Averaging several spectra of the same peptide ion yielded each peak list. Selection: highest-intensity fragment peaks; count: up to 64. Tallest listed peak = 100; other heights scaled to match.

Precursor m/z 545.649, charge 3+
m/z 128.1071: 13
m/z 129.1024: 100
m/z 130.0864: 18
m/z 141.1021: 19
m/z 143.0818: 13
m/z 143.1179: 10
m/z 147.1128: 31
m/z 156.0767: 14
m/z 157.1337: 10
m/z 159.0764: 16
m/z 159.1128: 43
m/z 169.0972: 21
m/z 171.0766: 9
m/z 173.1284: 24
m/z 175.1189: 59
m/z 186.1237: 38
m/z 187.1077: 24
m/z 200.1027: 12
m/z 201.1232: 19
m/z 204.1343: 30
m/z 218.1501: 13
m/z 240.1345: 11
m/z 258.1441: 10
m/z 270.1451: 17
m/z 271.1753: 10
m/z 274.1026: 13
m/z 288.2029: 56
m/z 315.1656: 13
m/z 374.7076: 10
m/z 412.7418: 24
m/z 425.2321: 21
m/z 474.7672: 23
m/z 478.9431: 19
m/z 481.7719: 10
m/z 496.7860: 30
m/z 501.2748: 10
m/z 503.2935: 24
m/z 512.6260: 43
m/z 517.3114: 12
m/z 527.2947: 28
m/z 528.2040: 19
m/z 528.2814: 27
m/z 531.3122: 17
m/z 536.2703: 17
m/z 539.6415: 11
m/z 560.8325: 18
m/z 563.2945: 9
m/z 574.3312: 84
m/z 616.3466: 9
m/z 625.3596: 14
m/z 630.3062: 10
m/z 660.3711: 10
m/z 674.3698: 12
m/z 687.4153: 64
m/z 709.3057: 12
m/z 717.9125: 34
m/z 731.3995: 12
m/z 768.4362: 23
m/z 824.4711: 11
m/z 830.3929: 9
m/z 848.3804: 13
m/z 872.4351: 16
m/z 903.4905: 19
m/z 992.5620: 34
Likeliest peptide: VTK(cam)EKPAHLAQSIR (confidence 80%); VTKE(cam)KPAHLAQSIR (confidence 10%); (cam)-VTKEKPAHLAQSIR (confidence 5%)
Labelled peaks, assuming the first:
- 574.3312: y5
- 687.4153: y6
- 175.1189: y1
- 288.2029: y2
- 512.6260: y13+++
- 992.5620: y9
- 717.9125: y12++
- 496.7860: y9++
- 173.1284: a2
- 503.2935: y4
- 412.7418: y7++
- 768.4362: y13++
- 474.7672: b8++
- 169.0972: int PA
- 478.9431: y12+++
- 201.1232: b2
- 141.1021: int PA-CO
- 560.8325: y10++
- 531.3122: b9++
- 625.3596: y11++
- 315.1656: int K(cam)E
- 200.1027: int AQ
- 674.3698: b12++
- 539.6415: prec-H2O+++
- 824.4711: y7
- 258.1441: b4++
- 271.1753: y2-NH3
- 616.3466: y11-H2O++

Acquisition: Source organism: Escherichia coli. Tandem mass spectra were obtained by HCD.